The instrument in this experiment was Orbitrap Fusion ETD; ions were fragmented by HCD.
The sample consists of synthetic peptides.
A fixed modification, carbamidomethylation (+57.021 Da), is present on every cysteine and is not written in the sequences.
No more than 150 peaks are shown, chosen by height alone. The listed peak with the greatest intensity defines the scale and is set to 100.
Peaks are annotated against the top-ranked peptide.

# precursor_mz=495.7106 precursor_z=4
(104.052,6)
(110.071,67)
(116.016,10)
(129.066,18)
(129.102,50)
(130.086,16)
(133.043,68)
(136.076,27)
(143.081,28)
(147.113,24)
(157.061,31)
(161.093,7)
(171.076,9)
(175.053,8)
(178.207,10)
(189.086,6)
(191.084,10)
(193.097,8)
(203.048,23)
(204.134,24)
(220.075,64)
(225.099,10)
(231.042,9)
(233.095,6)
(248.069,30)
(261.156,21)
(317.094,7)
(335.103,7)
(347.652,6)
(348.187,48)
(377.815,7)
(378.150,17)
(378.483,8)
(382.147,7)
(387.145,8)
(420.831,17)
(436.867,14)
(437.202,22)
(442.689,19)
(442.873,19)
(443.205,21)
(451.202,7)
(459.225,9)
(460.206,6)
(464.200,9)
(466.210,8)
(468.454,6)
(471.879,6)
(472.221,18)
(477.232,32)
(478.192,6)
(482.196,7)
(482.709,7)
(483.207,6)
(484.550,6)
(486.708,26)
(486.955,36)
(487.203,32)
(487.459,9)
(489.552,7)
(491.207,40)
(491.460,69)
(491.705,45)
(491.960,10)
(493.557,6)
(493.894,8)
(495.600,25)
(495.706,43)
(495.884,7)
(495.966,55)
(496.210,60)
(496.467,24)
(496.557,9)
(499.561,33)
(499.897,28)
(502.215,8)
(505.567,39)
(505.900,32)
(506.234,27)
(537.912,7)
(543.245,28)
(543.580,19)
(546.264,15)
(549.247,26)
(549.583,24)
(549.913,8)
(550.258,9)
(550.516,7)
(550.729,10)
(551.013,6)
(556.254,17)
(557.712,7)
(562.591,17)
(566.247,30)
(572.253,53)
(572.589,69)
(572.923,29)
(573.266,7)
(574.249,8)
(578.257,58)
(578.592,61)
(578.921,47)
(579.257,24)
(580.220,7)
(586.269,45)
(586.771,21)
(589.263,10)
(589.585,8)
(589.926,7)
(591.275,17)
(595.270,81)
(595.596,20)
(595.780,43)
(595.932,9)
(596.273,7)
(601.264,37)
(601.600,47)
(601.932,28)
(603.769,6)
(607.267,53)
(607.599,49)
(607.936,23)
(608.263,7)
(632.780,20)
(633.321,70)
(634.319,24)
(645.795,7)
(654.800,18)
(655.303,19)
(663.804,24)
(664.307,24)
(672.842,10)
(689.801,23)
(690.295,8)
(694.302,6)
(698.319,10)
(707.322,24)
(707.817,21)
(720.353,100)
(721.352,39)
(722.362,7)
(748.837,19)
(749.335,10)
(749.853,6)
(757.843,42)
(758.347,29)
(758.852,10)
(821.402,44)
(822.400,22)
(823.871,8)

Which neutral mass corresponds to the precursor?
1978.813 Da; that is (m/z − 1.00728) times 4.

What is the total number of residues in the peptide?
The peptide is 20 residues long.

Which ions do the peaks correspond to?
147.113 [y1 +K] | 204.134 [y2 +G] | 261.156 [y3 +G] | 348.187 [y4 +S] | 477.232 [y5 +E] | 633.321 [y7 +GV] | 720.353 [y8 +S] | 821.402 [y9 +T] | 595.270 [y13++] | 663.804 [y14++ +H] | 442.873 [y14+++] | 707.322 [y15++ +S] | 471.879 [y15+++] | 757.843 [y16++ +T] | 505.567 [y16+++] | 549.247 [y17+++ +M] | 578.257 [y18+++ +S] | 607.267 [y19+++ +S] | 248.069 [b2 +CS] | 335.103 [b3 +S] | 580.220 [b11++] | 387.145 [b11+++] | 420.831 [b12+++ +T] | 129.102 [y1-H2O] | 130.086 [y1-NH3] | 459.225 [y5-H2O] | 460.206 [y5-NH3] | 586.269 [y13-H2O++] | 654.800 [y14-H2O++] | 698.319 [y15-H2O++] | 748.837 [y16-H2O++] | 317.094 [b3-H2O] | 133.043 [a1] | 220.075 [a2] | 491.207 [precursor-H2O++++] | 491.460 [precursor-NH3++++] | 495.706 [precursor++++] | 161.093 [internal TS-CO] | 171.076 [internal TS-H2O] | 189.086 [internal TS] | 225.099 [internal SH] | 233.095 [internal MT] | 104.052 [immonium M] | 110.071 [immonium H] | 443.205 [y14+++ isotope] | 491.705 [precursor-NH3++++ isotope] | 491.960 [precursor-NH3++++ 2nd isotope] | 505.900 [y16+++ isotope] | 506.234 [y16+++ 2nd isotope] | 549.583 [y17+++ isotope] | 549.913 [y17+++ 2nd isotope] | 578.592 [y18+++ isotope] | 578.921 [y18+++ 2nd isotope] | 579.257 [y18+++ 3rd isotope] | 586.771 [y13-H2O++ isotope] | 595.780 [y13++ isotope] | 596.273 [y13++ 2nd isotope] | 607.599 [y19+++ isotope] | 607.936 [y19+++ 2nd isotope] | 608.263 [y19+++ 3rd isotope] | 634.319 [y7 isotope] | 655.303 [y14-H2O++ isotope] | 664.307 [y14++ isotope] | 707.817 [y15++ isotope] | 721.352 [y8 isotope] | 722.362 [y8 2nd isotope] | 749.335 [y16-H2O++ isotope] | 758.347 [y16++ isotope] | 758.852 [y16++ 2nd isotope] | 822.400 [y9 isotope]

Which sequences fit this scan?
CSSMTSHGSSHTSGVESGGK (99%)

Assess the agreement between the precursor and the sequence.
The m/z should be 495.7100 in theory, so the error is +1.2 ppm.

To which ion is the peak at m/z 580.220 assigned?
m/z 580.220 is labelled b11++, which refers to the first 11 residues (CSSMTSHGSSH), charge 2+.